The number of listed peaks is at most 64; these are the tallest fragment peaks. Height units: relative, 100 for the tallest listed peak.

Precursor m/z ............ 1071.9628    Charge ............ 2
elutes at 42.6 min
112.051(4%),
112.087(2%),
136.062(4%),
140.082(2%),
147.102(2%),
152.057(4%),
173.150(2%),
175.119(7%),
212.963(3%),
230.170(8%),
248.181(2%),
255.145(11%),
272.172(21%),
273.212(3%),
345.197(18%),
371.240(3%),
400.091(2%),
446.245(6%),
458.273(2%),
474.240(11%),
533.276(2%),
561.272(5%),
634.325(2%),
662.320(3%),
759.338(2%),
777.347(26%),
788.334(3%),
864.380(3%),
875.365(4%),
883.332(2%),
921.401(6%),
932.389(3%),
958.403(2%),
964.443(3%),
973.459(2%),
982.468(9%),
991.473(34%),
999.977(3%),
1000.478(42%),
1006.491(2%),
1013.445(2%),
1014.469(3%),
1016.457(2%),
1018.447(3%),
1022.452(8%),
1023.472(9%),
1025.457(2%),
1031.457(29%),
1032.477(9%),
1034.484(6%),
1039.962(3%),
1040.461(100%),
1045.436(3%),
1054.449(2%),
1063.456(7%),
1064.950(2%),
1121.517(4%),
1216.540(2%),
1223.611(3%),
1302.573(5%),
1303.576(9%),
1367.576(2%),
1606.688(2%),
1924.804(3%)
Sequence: [+229.1629]-DESTDSGLSM[+15.9949]SSY[+79.9663]SVPR - good / [+229.1629]-DESTDSGLSM[+15.9949]SS[+79.9663]YSVPR - speculative
These differ only in where the modification sits.
Formula: C81[13C]4H137N21[15N]O38PS | Calculated monoisotopic mass: 2141.9027 Da | Matched intensity: 36% | Bond coverage: 15 of 16 | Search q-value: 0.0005 | Protein: Transcriptional coactivator YAP1 (YAP1, P46937) | Protein's organism: Homo sapiens | Observed mass: 2141.911 Da
Fragment ions, assuming the first:
112.051(4%) <?>,
112.087(2%) <immonium R-NH3>,
136.062(4%) <?>,
140.082(2%) <?>,
147.102(2%) <?>,
152.057(4%) <?>,
173.150(2%) <?>,
175.119(7%) <y1>,
212.963(3%) <?>,
230.170(8%) <intact tag>,
248.181(2%) <?>,
255.145(11%) <y2-NH3>,
272.172(21%) <y2>,
273.212(3%) <?>,
345.197(18%) <b1>,
371.240(3%) <y3>,
400.091(2%) <?>,
446.245(6%) <a2>,
458.273(2%) <y4>,
474.240(11%) <b2>,
533.276(2%) <a3>,
561.272(5%) <b3>,
634.325(2%) <a4>,
662.320(3%) <b4>,
759.338(2%) <b5-H2O>,
777.347(26%) <b5>,
788.334(3%) <y6>,
864.380(3%) <b6>,
875.365(4%) <y7>,
883.332(2%) <?>,
921.401(6%) <b7>,
932.389(3%) <?>,
958.403(2%) <y8-CH4SO>,
964.443(3%) <?>,
973.459(2%) <?>,
982.468(9%) <?>,
991.473(34%) <?>,
999.977(3%) <?>,
1000.478(42%) <?>,
1006.491(2%) <a8>,
1013.445(2%) <?>,
1014.469(3%) <?>,
1016.457(2%) <?>,
1018.447(3%) <?>,
1022.452(8%) <?>,
1023.472(9%) <?>,
1025.457(2%) <?>,
1031.457(29%) <?>,
1032.477(9%) <?>,
1034.484(6%) <b8>,
1039.962(3%) <parent-CH4SO++>,
1040.461(100%) <?>,
1045.436(3%) <y9-CH4SO>,
1054.449(2%) <?>,
1063.456(7%) <parent-NH3++>,
1064.950(2%) <?>,
1121.517(4%) <b9>,
1216.540(2%) <?>,
1223.611(3%) <?>,
1302.573(5%) <y12-CH4SO>,
1303.576(9%) <?>,
1367.576(2%) <?>,
1606.688(2%) <?>,
1924.804(3%) <?>

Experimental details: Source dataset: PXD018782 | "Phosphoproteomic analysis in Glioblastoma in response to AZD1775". The sample was obtained from Homo sapiens. The enzyme used for digestion was trypsin. The fragments were produced by HCD.